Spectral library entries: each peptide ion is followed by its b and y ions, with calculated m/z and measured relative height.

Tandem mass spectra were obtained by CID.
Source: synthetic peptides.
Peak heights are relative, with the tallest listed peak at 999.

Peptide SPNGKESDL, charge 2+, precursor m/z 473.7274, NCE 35
mz:185.092 relInt:170 ion:b_2, mz:247.129 relInt:80 ion:y_2, mz:299.135 relInt:20 ion:b_3, mz:307.151 relInt:20 ion:b_6^2, mz:334.161 relInt:20 ion:y_3,
mz:356.156 relInt:40 ion:b_4, mz:381.685 relInt:250 ion:y_7^2, mz:408.180 relInt:430 ion:b_8^2, mz:430.211 relInt:999 ion:y_8^2, mz:463.203 relInt:20 ion:y_4,
mz:484.251 relInt:30 ion:b_5, mz:591.298 relInt:60 ion:y_5, mz:613.294 relInt:60 ion:b_6, mz:648.320 relInt:390 ion:y_6, mz:700.326 relInt:100 ion:b_7,
mz:762.363 relInt:509 ion:y_7, mz:815.353 relInt:280 ion:b_8, mz:859.416 relInt:10 ion:y_8

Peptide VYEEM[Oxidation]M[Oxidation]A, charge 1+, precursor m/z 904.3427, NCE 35
mz:384.126 relInt:699 ion:y_3, mz:392.182 relInt:40 ion:b_3, mz:513.168 relInt:250 ion:y_4, mz:521.224 relInt:110 ion:b_4, mz:642.211 relInt:390 ion:y_5,
mz:668.260 relInt:769 ion:b_5, mz:805.274 relInt:170 ion:y_6, mz:815.295 relInt:999 ion:b_6

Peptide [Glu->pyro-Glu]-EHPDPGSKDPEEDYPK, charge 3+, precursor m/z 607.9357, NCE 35
mz:244.166 relInt:20 ion:y_2, mz:249.098 relInt:150 ion:b_2, mz:407.229 relInt:80 ion:y_3, mz:439.201 relInt:90 ion:y_7^2, mz:461.178 relInt:370 ion:b_4,
mz:473.207 relInt:90 ion:b_9^2, mz:496.714 relInt:20 ion:y_8^2, mz:522.256 relInt:20 ion:y_4, mz:560.761 relInt:10 ion:y_9^2, mz:586.254 relInt:20 ion:b_11^2,
mz:632.788 relInt:10 ion:y_11^2, mz:651.298 relInt:30 ion:y_5, mz:681.315 relInt:999 ion:y_12^2, mz:708.289 relInt:80 ion:b_13^2, mz:738.828 relInt:20 ion:y_13^2,
mz:780.341 relInt:20 ion:y_6, mz:787.354 relInt:410 ion:y_14^2, mz:789.821 relInt:30 ion:b_14^2, mz:830.379 relInt:20 ion:b_8, mz:877.394 relInt:130 ion:y_7,
mz:945.406 relInt:20 ion:b_9, mz:992.421 relInt:30 ion:y_8

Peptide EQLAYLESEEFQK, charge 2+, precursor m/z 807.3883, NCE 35
mz:258.108 relInt:40 ion:b_2, mz:275.171 relInt:20 ion:y_2, mz:371.193 relInt:40 ion:b_3, mz:422.240 relInt:130 ion:y_3, mz:442.230 relInt:60 ion:b_4,
mz:551.282 relInt:200 ion:y_4, mz:586.777 relInt:519 ion:y_9^2, mz:605.293 relInt:130 ion:b_5, mz:622.296 relInt:20 ion:y_10^2, mz:678.838 relInt:80 ion:y_11^2,
mz:680.325 relInt:160 ion:y_5, mz:718.377 relInt:150 ion:b_6, mz:767.357 relInt:609 ion:y_6, mz:847.420 relInt:110 ion:b_7, mz:896.400 relInt:769 ion:y_7,
mz:934.452 relInt:50 ion:b_8, mz:1009.484 relInt:999 ion:y_8, mz:1063.494 relInt:70 ion:b_9, mz:1172.547 relInt:709 ion:y_9, mz:1192.537 relInt:90 ion:b_10,
mz:1243.584 relInt:300 ion:y_10, mz:1339.605 relInt:50 ion:b_11, mz:1356.668 relInt:190 ion:y_11, mz:1467.664 relInt:90 ion:b_12

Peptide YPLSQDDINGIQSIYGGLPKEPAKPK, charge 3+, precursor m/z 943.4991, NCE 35
mz:372.261 relInt:22 ion:y_3, mz:374.207 relInt:67 ion:b_3, mz:399.248 relInt:22 ion:y_7^2, mz:443.298 relInt:44 ion:y_4, mz:447.774 relInt:22 ion:y_8^2,
mz:461.239 relInt:55 ion:b_4, mz:504.316 relInt:22 ion:y_9^2, mz:532.827 relInt:33 ion:y_10^2, mz:540.350 relInt:266 ion:y_5, mz:561.338 relInt:67 ion:y_11^2,
mz:589.298 relInt:67 ion:b_5, mz:642.869 relInt:155 ion:y_12^2, mz:669.393 relInt:67 ion:y_6, mz:699.411 relInt:89 ion:y_13^2, mz:704.325 relInt:144 ion:b_6,
mz:742.927 relInt:100 ion:y_14^2, mz:797.488 relInt:55 ion:y_7, mz:806.956 relInt:67 ion:y_15^2, mz:819.352 relInt:155 ion:b_7, mz:863.499 relInt:122 ion:y_16^2,
mz:892.009 relInt:222 ion:y_17^2, mz:894.541 relInt:744 ion:y_8, mz:932.436 relInt:266 ion:b_8, mz:949.031 relInt:78 ion:y_18^2, mz:1005.573 relInt:333 ion:y_19^2,
mz:1007.625 relInt:78 ion:y_9, mz:1046.479 relInt:133 ion:b_9, mz:1063.086 relInt:466 ion:y_20^2, mz:1064.646 relInt:278 ion:y_10, mz:1080.552 relInt:11 ion:b_20^2,
mz:1103.500 relInt:155 ion:b_10, mz:1120.600 relInt:466 ion:y_21^2, mz:1121.668 relInt:477 ion:y_11, mz:1145.073 relInt:377 ion:b_21^2, mz:1184.629 relInt:266 ion:y_22^2,
mz:1193.600 relInt:55 ion:b_22^2, mz:1216.584 relInt:189 ion:b_11, mz:1228.145 relInt:999 ion:y_23^2, mz:1229.118 relInt:666 ion:b_23^2, mz:1284.731 relInt:910 ion:y_12,
mz:1293.166 relInt:577 ion:b_24^2, mz:1333.213 relInt:44 ion:y_25^2, mz:1341.692 relInt:33 ion:b_25^2, mz:1344.643 relInt:89 ion:b_12, mz:1397.815 relInt:55 ion:y_13,
mz:1431.675 relInt:44 ion:b_13, mz:1484.847 relInt:78 ion:y_14, mz:1544.759 relInt:55 ion:b_14, mz:1612.906 relInt:11 ion:y_15, mz:1707.822 relInt:22 ion:b_15,
mz:1821.865 relInt:33 ion:b_17, mz:1934.949 relInt:78 ion:b_18

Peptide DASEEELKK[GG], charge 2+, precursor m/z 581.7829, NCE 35
mz:187.071 relInt:60 ion:b_2, mz:261.156 relInt:260 ion:y_1, mz:274.103 relInt:60 ion:b_3, mz:316.192 relInt:20 ion:y_4^2, mz:380.714 relInt:10 ion:y_5^2,
mz:389.251 relInt:380 ion:y_2, mz:403.146 relInt:60 ion:b_4, mz:445.235 relInt:50 ion:y_6^2, mz:451.709 relInt:70 ion:b_8^2, mz:488.751 relInt:999 ion:y_7^2,
mz:502.335 relInt:330 ion:y_3, mz:524.269 relInt:779 ion:y_8^2, mz:532.189 relInt:110 ion:b_5, mz:631.377 relInt:360 ion:y_4, mz:661.231 relInt:240 ion:b_6,
mz:760.420 relInt:460 ion:y_5, mz:774.315 relInt:270 ion:b_7, mz:889.463 relInt:170 ion:y_6, mz:902.410 relInt:90 ion:b_8, mz:976.495 relInt:140 ion:y_7